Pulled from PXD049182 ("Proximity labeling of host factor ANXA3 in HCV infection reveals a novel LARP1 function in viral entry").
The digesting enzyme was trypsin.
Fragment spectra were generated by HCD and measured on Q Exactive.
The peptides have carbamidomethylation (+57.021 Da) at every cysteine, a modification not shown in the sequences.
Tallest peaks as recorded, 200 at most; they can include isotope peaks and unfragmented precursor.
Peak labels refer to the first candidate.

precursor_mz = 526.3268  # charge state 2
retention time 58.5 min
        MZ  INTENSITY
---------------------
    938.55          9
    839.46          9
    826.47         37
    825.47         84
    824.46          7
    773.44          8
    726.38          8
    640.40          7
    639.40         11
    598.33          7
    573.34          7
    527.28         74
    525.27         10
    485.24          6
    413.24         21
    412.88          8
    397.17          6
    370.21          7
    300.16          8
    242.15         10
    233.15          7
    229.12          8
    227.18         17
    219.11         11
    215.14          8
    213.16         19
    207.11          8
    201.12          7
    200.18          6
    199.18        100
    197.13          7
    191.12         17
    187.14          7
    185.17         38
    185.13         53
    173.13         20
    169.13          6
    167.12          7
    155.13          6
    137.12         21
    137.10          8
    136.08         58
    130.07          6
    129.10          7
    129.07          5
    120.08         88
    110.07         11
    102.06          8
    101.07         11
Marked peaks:
m/z 185.13: y1 +R[+10.0083]
m/z 300.16: y2 +D
m/z 825.47: y7
m/z 938.55: y8 +L
m/z 227.18: b2 +LL
m/z 413.24: b4 +GE
m/z 639.40: b6 +LI
m/z 167.12: y1-H2O
m/z 199.18: a2
m/z 102.06: Imm-E
m/z 200.18: a2 M+1
m/z 640.40: b6 M+1
m/z 826.47: y7 M+1
Assignment: LLGELILDR[+10.0083], 50%; alternatively LLGELLLDR[+10.0083], 50%
The sequence fits with Ile and with Leu.